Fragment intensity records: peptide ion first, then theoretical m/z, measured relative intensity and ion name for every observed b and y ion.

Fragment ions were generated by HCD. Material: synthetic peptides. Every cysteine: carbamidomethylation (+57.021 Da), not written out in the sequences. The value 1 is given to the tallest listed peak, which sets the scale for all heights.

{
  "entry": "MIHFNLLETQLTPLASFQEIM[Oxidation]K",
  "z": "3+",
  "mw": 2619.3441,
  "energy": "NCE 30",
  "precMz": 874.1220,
  "mz": [147.113,294.148,378.697,382.191,407.232,435.239,499.760,529.259,536.275,541.781,550.284,590.308,614.313,640.831,643.302,664.333,670.855,721.379,756.386,811.402,869.470,898.434,905.482,969.471,998.513,1082.555,1099.560,1179.608,1227.619,1280.656,1340.703,1393.740,1441.751],
  "y": [0.061,0.150,0.014,0.227,0.095,0.033,0.109,0.105,0.144,0.091,0.126,0.422,0.073,0.108,0.171,0.094,0.061,0.130,0.438,0.105,0.404,0.330,0.196,0.425,0.425,0.225,0.161,1.000,0.250,0.155,0.108,0.039,0.081],
  "ann": ["y1","y2","b6^2","b3","y3","b7^2","b8^2","b4","y4","y9^2","b9^2","y10^2","b10^2","y11^2","b5","y5","b11^2","b12^2","b6","y6","b7","y7","b16^2","y8","b8","y9","b9","y10","b10","y11","b11","y12","b12"]
}

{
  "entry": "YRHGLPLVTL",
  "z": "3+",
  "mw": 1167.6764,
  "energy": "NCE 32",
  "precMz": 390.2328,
  "mz": [132.102,229.119,233.150,257.630,314.172,320.172,362.698,419.240,468.774,514.252,627.336,724.389,837.473,936.541],
  "y": [0.462,0.023,0.246,0.066,0.239,0.061,0.736,0.143,0.023,0.119,1.000,0.021,0.331,0.037],
  "ann": ["y1","b3^2","y2","b4^2","b5^2","b2","b6^2","b7^2","b8^2","b4","b5","b6","b7","b8"]
}

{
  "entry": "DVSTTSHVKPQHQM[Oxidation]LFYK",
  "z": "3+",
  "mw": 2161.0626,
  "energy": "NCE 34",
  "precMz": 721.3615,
  "mz": [147.113,215.103,302.135,310.176,457.245,491.744,504.230,570.329,604.300,659.331,668.348,717.364,717.882,723.360,728.321,786.411,796.878,827.389,829.927,845.423,853.420,880.451,930.975,955.484,974.491,982.482,1207.593,1335.688],
  "y": [0.769,1.000,0.213,0.616,0.334,0.065,0.045,0.133,0.250,0.105,0.141,0.135,0.085,0.154,0.106,0.124,0.106,0.156,0.112,0.126,0.089,0.135,0.085,0.064,0.255,0.105,0.303,0.053],
  "ann": ["y1","b2","b3","y2","y3","y7^2","b5","y4","y9^2","b12^2","y10^2","y5","y11^2","b13^2","b7","y12^2","b14^2","b8","y13^2","y6","b15^2","y14^2","y15^2","b9","y16^2","y7","y9","y10"]
}

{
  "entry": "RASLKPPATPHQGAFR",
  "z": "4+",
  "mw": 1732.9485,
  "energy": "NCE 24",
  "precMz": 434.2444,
  "mz": [175.119,278.682,289.656,315.178,322.187,327.208,358.185,361.189,375.735,386.224,393.224,393.540,406.712,411.253,428.262,428.911,436.239,447.918,450.246,457.236,461.777,492.754,510.303,526.623,541.281,556.357,578.305,578.833,589.807,653.409,715.363,812.416,984.501],
  "y": [0.039,0.040,0.040,0.032,0.017,0.367,0.032,0.044,0.020,0.074,0.017,1.000,0.067,0.010,0.377,0.173,0.013,0.011,0.197,0.033,0.050,0.027,0.039,0.011,0.527,0.554,0.146,0.184,0.796,0.016,0.009,0.059,0.009],
  "ann": ["y1","b5^2","y5^2","b3","y2","b6^2","y6^2","y10^3","b7^2","b11^3","y3","y11^3","y7^2","b8^2","b4","b12^3","y12^3","b13^3","y4","y8^2","b9^2","y9^2","b10^2","y15^3","y10^2","b5","y5","b11^2","y11^2","b6","y6","y7","y9"]
}

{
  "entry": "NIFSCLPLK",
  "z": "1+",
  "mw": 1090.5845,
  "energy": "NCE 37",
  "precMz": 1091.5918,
  "mz": [147.113,228.134,260.197,357.250,375.203,462.235,470.334,622.265,630.364,717.396,735.349,832.402,864.465,945.486],
  "y": [0.220,0.525,0.077,1.000,0.363,0.157,0.259,0.172,0.102,0.157,0.073,0.043,0.197,0.071],
  "ann": ["y1","b2","y2","y3","b3","b4","y4","b5","y5","y6","b6","b7","y7","b8"]
}

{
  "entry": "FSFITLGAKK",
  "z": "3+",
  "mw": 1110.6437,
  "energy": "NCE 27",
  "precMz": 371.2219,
  "mz": [147.113,173.626,202.137,235.108,258.679,275.208,309.203,346.245,365.745,382.176,403.266,439.279,482.795,495.260,516.350,596.308,617.398,730.482,877.551],
  "y": [0.098,0.008,0.064,0.614,0.059,0.162,0.059,0.077,0.176,0.098,0.834,0.184,0.267,0.038,0.398,0.029,1.000,0.431,0.010],
  "ann": ["y1","y3^2","y4^2","b2","y5^2","y2","y6^2","y3","y7^2","b3","y4","y8^2","y9^2","b4","y5","b5","y6","y7","y8"]
}